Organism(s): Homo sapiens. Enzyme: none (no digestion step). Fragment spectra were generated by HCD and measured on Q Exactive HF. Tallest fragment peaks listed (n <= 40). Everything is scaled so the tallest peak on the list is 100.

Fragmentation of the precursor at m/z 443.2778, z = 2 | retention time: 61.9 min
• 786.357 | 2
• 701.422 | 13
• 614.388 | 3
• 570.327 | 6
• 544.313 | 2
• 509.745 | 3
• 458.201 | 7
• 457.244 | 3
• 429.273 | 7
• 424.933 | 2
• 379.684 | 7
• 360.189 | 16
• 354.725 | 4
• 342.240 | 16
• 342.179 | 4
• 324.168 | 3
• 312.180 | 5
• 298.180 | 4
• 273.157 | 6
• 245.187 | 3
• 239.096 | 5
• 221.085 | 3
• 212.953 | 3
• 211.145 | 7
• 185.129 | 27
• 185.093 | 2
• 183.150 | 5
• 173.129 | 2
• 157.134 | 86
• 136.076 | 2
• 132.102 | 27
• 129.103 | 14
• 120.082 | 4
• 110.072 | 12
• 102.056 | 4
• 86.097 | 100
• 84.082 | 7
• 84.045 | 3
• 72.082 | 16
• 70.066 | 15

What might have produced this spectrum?
ALSGKSPLL
Probability: 99%
Alternatives: n/a

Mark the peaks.
70.07 Imm-P | 84.08 Imm-K-NH3 | 86.10 Imm-L/I | 132.10 y1 | 157.13 a2 | 183.15 int PL-CO | 185.09 int SP | 185.13 b2 | 211.15 int PL | 245.19 y2 | 273.16 int SGK | 298.18 int SPL | 312.18 b7-H2O^2 | 342.24 y3 | 360.19 int SGKS | 429.27 y4 | 544.31 b6 | 614.39 y6 | 701.42 y7

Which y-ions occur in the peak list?
y1, y2, y3, y4, y6 and y7.

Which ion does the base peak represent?
The ion Imm-L/I accounts for m/z 86.097: the immonium ion of leucine or isoleucine.

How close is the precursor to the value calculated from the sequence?
The calculated m/z comes out at 443.2738, for an error of +8.9 ppm.

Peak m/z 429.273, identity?
m/z 429.273 is due to y4, that is, the last 4 residues (SPLL), charge 1+.